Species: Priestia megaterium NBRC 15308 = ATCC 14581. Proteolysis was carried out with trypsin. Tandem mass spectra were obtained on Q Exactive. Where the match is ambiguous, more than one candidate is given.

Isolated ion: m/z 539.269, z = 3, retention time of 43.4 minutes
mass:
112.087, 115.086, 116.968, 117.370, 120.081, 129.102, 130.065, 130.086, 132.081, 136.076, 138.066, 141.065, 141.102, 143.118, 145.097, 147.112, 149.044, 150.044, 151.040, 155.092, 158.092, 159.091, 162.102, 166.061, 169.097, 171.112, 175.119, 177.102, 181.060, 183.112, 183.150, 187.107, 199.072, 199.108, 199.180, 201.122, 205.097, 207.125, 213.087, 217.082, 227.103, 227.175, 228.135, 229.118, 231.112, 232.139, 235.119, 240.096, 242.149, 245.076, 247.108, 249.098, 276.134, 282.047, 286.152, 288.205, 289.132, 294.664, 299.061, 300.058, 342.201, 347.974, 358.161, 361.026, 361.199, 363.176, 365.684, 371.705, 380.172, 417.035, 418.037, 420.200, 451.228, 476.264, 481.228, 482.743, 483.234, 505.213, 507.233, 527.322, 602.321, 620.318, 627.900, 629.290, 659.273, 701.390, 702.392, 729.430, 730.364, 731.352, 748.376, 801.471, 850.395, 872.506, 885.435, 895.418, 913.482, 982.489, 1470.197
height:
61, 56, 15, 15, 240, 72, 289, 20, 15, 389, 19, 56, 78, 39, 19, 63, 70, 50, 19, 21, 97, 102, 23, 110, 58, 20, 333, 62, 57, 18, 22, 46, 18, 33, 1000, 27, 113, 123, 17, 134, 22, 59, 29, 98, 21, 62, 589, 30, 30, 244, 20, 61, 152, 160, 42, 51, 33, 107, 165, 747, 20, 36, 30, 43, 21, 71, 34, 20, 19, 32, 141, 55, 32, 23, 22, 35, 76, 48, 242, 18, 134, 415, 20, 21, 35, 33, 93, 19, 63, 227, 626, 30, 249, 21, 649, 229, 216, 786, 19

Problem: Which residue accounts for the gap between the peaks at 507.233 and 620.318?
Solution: The peaks are 113.085 apart, matching leucine or isoleucine (L/I) with residue mass 113.084.

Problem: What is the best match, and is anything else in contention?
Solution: LIDEYPHQLSGGMR
Assignment confidence: 99%

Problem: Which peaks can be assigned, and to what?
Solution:
199.180	a2
982.489	y9
885.435	y8
748.376	y7
235.119	internal-PH
620.318	y6
136.076	immonium Y
175.119	y1
245.076	internal-DE
507.233	y5
217.082	internal-DE-CO
207.125	internal-PH-CO
229.118	internal-ID
158.092	y1-NH3
483.234	y9-NH3²⁺
363.176	y3
730.364	y7-H2O
112.087	immonium R-NH3
227.175	b2
420.200	y4
482.743	y9-H2O²⁺
365.684	y7-H2O²⁺
289.132	y2-NH3
242.149	internal-QL
358.161	internal-IDE
201.122	internal-LS
629.290	y11-NH3²⁺
342.201	b3
183.112	internal-LS-H2O

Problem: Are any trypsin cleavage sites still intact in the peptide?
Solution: No missed cleavages.